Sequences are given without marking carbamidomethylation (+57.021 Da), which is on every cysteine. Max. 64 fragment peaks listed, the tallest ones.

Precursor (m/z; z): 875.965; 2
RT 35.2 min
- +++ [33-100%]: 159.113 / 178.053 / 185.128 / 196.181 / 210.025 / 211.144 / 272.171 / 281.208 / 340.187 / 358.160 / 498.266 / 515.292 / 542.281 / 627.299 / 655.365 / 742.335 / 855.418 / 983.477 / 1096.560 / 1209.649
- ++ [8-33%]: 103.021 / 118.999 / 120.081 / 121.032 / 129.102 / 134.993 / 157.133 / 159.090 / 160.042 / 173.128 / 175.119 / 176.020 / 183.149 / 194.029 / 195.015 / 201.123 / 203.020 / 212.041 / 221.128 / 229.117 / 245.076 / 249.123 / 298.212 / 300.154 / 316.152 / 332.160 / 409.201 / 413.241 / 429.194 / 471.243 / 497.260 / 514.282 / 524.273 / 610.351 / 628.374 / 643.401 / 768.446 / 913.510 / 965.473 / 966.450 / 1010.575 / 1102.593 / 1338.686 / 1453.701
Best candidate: LALDELLQLDEPEPR
Est. probability: 99%
Modifications: none; Calculated mass: 1749.9149 Da; Intensity explained: 51%; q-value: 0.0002; Protein's organism: Mus musculus; Observed mass: 1749.915 Da
Peak identities:
157.133 → a2
175.119 → y1
185.128 → b2
201.123 → internal-LD-CO
229.117 → internal-LD
245.076 → internal-DE
272.171 → y2
298.212 → b3
300.154 → internal-ALD
358.160 → internal-LDE
413.241 → b4
429.194 → internal-ALDE
471.243 → internal-LDEL
498.266 → y4
514.282 → a5
524.273 → b5-H2O
542.281 → b5
655.365 → b6
742.335 → y6
768.446 → b7
855.418 → y7
965.473 → y8-H2O
966.450 → y8-NH3
983.477 → y8
1096.560 → y9
1209.649 → y10
1338.686 → y11
1453.701 → y12

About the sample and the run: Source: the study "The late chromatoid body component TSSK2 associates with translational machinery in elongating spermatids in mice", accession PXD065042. Derived from Mus musculus. Conditions of this sample: strain: C57BL/6; material: testis lysate; treatment: anti-TSSK2 immunoprecipitation; extract: co-immunoprecipitation on Protein G beads. Proteolytic enzyme: trypsin. Instrument used: Q Exactive HF. Fragmentation used: HCD.